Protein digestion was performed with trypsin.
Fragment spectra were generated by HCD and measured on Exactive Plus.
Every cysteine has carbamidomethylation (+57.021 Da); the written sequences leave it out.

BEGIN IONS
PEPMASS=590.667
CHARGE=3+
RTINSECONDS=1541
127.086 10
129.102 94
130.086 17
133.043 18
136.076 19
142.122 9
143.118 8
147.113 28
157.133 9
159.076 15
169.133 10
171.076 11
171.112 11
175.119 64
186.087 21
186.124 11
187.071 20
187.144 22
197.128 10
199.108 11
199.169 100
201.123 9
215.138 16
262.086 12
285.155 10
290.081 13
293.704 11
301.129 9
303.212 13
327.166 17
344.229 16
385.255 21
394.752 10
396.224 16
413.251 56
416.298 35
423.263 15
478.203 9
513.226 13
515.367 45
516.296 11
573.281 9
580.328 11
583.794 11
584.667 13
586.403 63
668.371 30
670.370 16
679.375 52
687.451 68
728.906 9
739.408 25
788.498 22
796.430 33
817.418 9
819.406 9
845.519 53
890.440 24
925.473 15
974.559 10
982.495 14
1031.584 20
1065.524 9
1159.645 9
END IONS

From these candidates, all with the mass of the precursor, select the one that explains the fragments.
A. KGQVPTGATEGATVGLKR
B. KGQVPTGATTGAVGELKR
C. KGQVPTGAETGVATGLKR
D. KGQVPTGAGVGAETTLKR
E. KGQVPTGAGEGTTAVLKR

Final answer: E, KGQVPTGAGEGTTAVLKR. The matched b and y ions number 13 for A, 13 for B, 13 for C, 15 for D and 26 for E.

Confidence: 0.99
Peak identities: y1 (175.119), y2 (303.212), y3 (416.298), y4 (515.367), y5 (586.403), y5^2 (293.704), y6 (687.451), y6^2 (344.229), y7 (788.498), y7^2 (394.752), y8 (845.519), y8^2 (423.263), y9 (974.559), y10 (1031.584), y10^2 (516.296), y12 (1159.645), y12^2 (580.328), y14^2 (679.375), y15^2 (728.906), b2 (186.124), b4 (413.251), b7 (668.371), b8 (739.408), b9 (796.430), b10 (925.473), b11 (982.495), y14-18^2 (670.370), b4-17 (396.224), b12-18 (1065.524), b13-18^2 (583.794), a4 (385.255), precursor-18^3 (584.667), int AV-28 (143.118), int TG (159.076), int VP-28 (169.133), int AV (171.112), int GQ (186.087), int GE (187.071), int VP (197.128), int PT (199.108), int GQV (285.155), int PTGA (327.166), int PTGAGE (513.226)